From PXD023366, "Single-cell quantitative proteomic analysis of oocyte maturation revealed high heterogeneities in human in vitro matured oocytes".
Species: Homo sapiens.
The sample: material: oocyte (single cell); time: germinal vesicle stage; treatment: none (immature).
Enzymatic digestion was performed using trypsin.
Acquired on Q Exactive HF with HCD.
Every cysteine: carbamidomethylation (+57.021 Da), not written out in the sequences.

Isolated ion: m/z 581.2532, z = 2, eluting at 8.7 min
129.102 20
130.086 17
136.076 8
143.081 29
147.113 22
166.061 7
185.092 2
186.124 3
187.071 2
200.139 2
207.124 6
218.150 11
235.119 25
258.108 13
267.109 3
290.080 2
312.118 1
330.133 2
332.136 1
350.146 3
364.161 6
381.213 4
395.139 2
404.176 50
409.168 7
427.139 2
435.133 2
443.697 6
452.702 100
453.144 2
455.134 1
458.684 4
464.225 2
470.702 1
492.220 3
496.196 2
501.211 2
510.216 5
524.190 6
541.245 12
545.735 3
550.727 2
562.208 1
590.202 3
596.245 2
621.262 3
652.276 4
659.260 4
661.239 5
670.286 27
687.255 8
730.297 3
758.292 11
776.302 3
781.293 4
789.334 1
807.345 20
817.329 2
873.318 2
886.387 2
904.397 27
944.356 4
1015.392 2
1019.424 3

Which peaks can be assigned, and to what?
ion	m/z
y1+ +K	147.113
y2+ +A	218.150
y3+ +Y	381.213
y4+ +C	541.245
y5+ +E	670.286
y6+ +H	807.345
y6++	404.176
y7+ +P	904.397
y7++	452.702
y8+ +D	1019.424
y8++	510.216
y9++ +A	545.735
b2+ +AA	143.081
b3+ +D	258.108
b5+ +PH	492.220
b6+ +E	621.262
b7+ +C	781.293
b8+ +Y	944.356
b9+ +A	1015.392
y1-H2O+	129.102
y1-NH3+	130.086
y2-H2O+	200.139
y5-H2O+	652.276
y6-H2O+	789.334
y7-H2O+	886.387
y7-H2O++	443.697
y8-H2O++	501.211
a5+	464.225
internal AD	187.071
internal PH-CO	207.124
internal PH	235.119
internal HE	267.109
internal EC	290.080
internal DPH	350.146
internal PHE	364.161
internal CYA	395.139
internal HEC	427.139
internal ECY-H2O	435.133
internal ECY	453.144
internal PHEC	524.190
internal HECY	590.202
internal PHECY	687.255
internal PHECYA	758.292
Imm-Y	136.076

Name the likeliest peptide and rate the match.
AADPHECYAK (near certain)

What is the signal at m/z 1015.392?
m/z 1015.392 is due to b9+, that is, the first 9 residues (AADPHECYA), charge 1+.